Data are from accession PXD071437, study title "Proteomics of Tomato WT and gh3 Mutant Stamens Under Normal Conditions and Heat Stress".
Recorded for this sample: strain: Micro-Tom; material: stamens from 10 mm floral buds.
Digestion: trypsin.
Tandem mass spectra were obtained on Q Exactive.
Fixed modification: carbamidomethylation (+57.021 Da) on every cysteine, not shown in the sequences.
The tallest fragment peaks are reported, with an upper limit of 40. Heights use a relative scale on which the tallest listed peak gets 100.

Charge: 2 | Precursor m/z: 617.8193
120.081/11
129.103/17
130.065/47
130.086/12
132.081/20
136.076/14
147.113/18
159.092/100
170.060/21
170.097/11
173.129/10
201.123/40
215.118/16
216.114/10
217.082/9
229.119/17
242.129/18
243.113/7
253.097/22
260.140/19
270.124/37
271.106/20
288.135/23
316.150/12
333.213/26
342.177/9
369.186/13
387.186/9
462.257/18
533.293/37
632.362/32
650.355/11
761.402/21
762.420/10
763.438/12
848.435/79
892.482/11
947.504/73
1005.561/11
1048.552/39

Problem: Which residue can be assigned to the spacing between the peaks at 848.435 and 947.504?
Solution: Gap: 99.069 | Match: valine (V) | Residue mass: 99.068

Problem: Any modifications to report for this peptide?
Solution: None to report.

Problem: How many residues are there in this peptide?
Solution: 11 amino acid residues.

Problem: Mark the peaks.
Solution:
mz,ion
147.113,y_1+
333.213,y_3+
462.257,y_4+
533.293,y_5+
632.362,y_6+
761.402,y_7+
848.435,y_8+
947.504,y_9+
1048.552,y_10+
288.135,b_2+
129.103,y_1-H2O+
130.086,y_1-NH3+
270.124,b_2-H2O+
260.140,a_2+
173.129,internal TV-CO
201.123,internal TV
217.082,internal SE
229.119,internal EV
316.150,internal VSE
387.186,internal SEVA
159.092,immonium W

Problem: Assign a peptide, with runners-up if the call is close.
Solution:
#1 WTVSEVAESVK, 99%

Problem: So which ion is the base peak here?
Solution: m/z: 159.092 | Ion: immonium W | Description: the immonium ion of tryptophan

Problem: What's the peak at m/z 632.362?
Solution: m/z 632.362 is labelled y_6+, which refers to the last 6 residues (VAESVK), charge 1+.

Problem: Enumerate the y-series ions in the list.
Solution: y1, y3, y4, y5, y6, y7, y8, y9 and y10.